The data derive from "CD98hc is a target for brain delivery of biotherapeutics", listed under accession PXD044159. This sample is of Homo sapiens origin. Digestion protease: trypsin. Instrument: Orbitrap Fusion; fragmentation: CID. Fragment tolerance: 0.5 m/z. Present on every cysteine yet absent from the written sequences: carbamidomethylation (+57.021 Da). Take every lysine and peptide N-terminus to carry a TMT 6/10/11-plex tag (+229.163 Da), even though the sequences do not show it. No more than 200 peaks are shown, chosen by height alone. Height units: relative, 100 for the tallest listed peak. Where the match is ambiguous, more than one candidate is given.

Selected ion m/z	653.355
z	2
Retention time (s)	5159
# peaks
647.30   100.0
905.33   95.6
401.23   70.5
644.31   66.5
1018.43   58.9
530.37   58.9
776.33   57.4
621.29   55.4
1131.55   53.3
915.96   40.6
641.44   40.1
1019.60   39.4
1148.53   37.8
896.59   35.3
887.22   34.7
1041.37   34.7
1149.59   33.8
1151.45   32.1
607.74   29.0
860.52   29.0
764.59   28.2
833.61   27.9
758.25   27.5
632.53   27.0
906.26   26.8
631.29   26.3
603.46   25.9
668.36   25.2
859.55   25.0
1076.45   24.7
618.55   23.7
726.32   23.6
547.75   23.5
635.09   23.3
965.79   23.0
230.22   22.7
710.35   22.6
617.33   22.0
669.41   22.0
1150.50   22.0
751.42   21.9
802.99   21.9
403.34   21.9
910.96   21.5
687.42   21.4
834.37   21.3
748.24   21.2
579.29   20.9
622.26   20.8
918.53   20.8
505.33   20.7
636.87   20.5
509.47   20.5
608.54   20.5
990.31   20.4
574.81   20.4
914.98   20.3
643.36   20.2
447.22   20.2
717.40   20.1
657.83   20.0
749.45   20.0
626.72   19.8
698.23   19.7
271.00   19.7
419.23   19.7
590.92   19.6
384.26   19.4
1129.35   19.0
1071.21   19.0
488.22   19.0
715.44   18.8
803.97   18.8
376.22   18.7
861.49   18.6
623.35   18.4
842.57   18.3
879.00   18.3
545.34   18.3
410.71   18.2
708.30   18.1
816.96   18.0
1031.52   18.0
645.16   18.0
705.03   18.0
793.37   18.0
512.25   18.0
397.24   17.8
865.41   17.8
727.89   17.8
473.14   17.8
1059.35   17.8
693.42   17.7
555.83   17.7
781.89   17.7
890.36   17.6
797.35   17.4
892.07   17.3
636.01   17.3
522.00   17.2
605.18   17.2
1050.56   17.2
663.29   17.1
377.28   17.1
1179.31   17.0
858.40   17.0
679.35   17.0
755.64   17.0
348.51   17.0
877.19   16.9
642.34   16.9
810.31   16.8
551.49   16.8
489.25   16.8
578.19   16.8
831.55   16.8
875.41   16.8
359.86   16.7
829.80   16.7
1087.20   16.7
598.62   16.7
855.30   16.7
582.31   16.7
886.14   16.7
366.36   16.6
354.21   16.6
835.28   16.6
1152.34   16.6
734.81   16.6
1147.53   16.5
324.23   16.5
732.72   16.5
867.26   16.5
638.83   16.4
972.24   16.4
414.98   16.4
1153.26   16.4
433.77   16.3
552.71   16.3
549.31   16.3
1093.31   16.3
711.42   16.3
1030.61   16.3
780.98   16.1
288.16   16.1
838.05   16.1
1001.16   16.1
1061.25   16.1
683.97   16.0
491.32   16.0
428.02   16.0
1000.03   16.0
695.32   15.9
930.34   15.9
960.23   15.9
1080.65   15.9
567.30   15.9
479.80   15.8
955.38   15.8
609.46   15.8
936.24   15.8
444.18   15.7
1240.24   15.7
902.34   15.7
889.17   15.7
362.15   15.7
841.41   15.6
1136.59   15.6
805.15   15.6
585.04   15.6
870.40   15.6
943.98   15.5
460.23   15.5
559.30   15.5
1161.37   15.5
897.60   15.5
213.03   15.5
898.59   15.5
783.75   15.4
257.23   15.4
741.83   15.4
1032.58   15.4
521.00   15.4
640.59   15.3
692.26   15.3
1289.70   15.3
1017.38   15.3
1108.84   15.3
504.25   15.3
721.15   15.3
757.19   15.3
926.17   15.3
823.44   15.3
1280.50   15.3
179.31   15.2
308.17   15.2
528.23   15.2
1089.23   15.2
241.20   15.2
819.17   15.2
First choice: GCTVEELLR [0.99]
Chemical formula: C52[13C]4H97N14[15N]O18S
Calculated monoisotopic mass: 1304.6961 Da
Bond coverage: 6 of 8
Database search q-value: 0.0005
Neutral mass: 1304.695 Da
Order taken from the database: G1-C2, T3-V4
Peak labels: y2 (288.16); y3 (401.23); a2 (419.23); b2 (447.22); y4 (530.37); prec-H2O^2 (644.31); b4 (647.30); b5 (776.33); b6 (905.33); b6 M+1 (906.26); b7 (1018.43); b8 (1131.55)